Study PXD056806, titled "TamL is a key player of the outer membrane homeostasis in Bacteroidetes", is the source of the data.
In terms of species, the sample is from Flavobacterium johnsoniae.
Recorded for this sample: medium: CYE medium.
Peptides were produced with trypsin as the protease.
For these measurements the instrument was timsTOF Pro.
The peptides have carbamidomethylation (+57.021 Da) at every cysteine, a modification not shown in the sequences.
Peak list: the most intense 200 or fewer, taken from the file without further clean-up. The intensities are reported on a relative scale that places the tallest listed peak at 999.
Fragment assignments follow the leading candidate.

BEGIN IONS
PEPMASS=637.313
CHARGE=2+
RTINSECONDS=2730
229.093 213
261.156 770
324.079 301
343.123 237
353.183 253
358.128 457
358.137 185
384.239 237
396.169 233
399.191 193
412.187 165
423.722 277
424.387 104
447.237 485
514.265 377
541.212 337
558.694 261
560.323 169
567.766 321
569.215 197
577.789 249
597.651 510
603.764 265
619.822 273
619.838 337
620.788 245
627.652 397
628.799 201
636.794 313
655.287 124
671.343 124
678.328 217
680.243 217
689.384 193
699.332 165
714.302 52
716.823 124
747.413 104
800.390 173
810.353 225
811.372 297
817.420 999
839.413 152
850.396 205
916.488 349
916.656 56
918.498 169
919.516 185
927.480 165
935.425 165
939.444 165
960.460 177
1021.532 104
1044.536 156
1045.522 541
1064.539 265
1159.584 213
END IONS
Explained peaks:
mz,ion
261.16,y2
447.24,y3
560.32,y4
817.42,y6
916.49,y7
1045.52,y8
1159.58,y9
229.09,b2
358.14,b3
714.30,b6
671.34,y5-17
800.39,y6-17
514.27,y8-18(2+)
569.22,b5-17
810.35,b7-17
628.80,precursor-17(2+)
Best candidate: NNEVEQIWNK [very high, 99%]
Chemical formula: C55H84N16O19 | Backbone bonds with an ion: 7 of 9 | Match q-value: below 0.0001 | Taxon: Flavobacterium johnsoniae | Precursor neutral mass: 1272.611 Da | Residues the ladder does not order: E5-Q6, N9-K10